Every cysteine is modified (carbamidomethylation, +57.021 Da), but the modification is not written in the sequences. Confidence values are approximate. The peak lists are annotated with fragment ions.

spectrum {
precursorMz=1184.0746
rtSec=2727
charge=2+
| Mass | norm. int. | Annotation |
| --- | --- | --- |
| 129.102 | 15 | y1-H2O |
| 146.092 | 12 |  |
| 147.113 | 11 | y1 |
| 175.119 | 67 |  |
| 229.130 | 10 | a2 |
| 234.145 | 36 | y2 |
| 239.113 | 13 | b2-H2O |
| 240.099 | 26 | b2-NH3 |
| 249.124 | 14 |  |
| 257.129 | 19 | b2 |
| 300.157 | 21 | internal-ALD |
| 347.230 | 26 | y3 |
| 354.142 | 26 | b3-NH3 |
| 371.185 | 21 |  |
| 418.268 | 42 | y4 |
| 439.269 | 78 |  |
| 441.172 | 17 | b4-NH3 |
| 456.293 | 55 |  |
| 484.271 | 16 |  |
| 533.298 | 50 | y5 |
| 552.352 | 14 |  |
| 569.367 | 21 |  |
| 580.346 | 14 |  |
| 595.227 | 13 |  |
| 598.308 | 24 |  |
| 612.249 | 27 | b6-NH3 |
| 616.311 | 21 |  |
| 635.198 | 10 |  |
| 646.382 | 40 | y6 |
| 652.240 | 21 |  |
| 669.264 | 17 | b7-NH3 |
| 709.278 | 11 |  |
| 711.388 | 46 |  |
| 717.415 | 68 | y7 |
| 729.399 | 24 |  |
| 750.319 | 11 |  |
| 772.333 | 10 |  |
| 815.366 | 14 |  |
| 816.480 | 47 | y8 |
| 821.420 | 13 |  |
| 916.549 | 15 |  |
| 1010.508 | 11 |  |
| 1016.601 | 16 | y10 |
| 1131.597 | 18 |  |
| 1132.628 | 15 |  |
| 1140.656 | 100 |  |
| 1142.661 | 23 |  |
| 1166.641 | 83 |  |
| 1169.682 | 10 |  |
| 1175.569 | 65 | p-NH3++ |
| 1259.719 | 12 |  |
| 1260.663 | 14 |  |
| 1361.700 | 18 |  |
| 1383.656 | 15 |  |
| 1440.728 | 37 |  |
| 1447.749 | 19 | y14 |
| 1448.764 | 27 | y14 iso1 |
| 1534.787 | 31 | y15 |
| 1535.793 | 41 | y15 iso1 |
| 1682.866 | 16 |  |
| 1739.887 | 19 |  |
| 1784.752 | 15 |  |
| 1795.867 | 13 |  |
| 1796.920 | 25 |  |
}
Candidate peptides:
#1 QQNSNGGFSSTQDTVVALDALSK 0.99
PTMs: none
Molecular formula: C98H159N29O39
Calculated mass: 2366.1350 Da
Precursor mass error: -0.1 ppm
Explained intensity: 42%
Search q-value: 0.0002
Order not shown by the fragments: N3-F8, S10-D13, T14-V15

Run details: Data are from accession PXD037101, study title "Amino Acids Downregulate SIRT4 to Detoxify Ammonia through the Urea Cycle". The analysed material came from Mus musculus. Experimental condition: material: liver; extract: carbamyl-lysine peptide immunoenrichment. Digestion was done with trypsin. The fragmentation method was HCD, and the measurements were made on Orbitrap Fusion Lumos.